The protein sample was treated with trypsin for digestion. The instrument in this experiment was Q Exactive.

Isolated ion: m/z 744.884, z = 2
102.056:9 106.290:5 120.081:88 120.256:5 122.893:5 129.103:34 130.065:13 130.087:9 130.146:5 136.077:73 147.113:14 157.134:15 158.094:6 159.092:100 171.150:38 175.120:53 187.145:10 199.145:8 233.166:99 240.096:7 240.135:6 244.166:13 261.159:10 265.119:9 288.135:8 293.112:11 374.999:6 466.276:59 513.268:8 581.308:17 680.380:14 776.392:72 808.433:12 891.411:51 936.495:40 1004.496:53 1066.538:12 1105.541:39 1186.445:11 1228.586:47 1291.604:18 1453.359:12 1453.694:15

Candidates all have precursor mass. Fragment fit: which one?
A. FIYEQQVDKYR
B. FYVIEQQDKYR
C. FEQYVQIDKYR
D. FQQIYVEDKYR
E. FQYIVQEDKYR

Answer A: FIYEQQVDKYR.

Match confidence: 0.99
Peaks accounted for:
233.166 → a2
120.081 → imm. F
136.077 → imm. Y
466.276 → y3
175.120 → y1
891.411 → b7-NH3
1228.586 → y9
936.495 → y7
581.308 → y4
680.380 → y5
808.433 → y6
293.112 → int. YE
261.159 → b2
102.056 → imm. E
265.119 → int. YE-CO
158.094 → y1-NH3